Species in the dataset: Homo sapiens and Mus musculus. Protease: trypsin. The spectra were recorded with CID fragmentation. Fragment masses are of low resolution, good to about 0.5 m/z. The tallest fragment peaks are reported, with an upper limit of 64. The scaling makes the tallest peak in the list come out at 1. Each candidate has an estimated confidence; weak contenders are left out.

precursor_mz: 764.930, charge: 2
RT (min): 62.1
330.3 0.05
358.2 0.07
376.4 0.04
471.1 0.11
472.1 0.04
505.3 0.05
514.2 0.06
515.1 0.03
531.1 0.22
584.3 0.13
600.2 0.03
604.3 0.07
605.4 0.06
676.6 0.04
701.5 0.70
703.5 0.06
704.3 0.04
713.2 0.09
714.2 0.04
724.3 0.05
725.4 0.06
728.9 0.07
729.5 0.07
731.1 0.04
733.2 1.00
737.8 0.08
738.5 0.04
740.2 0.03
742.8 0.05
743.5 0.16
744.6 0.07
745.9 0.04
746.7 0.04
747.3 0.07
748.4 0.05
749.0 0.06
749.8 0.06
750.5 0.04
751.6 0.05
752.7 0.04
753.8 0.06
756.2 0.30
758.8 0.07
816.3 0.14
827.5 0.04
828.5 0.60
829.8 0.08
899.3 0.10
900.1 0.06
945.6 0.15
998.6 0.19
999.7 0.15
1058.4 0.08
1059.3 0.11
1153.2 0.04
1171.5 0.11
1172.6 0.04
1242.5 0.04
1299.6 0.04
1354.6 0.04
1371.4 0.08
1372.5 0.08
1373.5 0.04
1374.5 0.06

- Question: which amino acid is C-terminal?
  Arginine, written R.

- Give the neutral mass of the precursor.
  With 1.00728 as the proton mass, (m/z − 1.00728) × 2 = 1527.845 Da.

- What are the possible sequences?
  [+229.1629]-GAILEDAVPSTAR
Match confidence: secure

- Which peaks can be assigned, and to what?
  358.2 → b2
471.1 → b3
472.1 → b3 isotope
514.2 → y5-NH3
531.1 → y5
584.3 → b4
701.5 → y7
713.2 → b5
714.2 → b5 isotope
756.2 → prec-H2O++
816.3 → y8
828.5 → b6
899.3 → b7
945.6 → y9
998.6 → b8
999.7 → b8 isotope
1058.4 → y10
1171.5 → y11
1172.6 → y11 isotope
1242.5 → y12
1354.6 → b12

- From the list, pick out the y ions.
  y5, y7, y8, y9, y10, y11 and y12.

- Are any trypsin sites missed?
  None present.

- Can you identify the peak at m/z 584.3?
  Identity of m/z 584.3: b4 - the first 4 residues (GAIL), charge 1+.